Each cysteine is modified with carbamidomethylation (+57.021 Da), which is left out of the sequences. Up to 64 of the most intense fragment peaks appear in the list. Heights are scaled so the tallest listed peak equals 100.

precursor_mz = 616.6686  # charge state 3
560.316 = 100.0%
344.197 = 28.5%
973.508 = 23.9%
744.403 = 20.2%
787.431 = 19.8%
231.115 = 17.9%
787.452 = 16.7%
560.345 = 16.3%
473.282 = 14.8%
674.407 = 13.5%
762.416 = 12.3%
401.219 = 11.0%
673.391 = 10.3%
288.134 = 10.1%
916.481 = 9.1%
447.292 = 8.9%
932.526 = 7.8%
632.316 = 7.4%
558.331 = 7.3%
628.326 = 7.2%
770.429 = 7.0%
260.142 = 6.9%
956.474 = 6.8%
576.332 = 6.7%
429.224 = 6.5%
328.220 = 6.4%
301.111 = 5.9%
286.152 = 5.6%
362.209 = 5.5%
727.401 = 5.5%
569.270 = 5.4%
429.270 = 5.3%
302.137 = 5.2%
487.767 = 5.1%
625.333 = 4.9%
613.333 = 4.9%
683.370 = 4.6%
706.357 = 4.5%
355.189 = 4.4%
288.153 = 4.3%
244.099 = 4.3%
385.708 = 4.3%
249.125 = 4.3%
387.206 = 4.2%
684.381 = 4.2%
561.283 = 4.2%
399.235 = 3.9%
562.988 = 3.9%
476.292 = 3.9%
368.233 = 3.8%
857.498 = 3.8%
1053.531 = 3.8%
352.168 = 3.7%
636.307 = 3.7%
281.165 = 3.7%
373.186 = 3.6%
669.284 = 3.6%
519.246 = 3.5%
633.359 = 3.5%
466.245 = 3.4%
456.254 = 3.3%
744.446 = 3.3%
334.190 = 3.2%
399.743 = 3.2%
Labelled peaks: nothing assigned
Sequence: none found
Precursor neutral mass: 1846.984 Da

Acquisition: Peptides were produced with trypsin as the protease. The instrument was timsTOF Pro.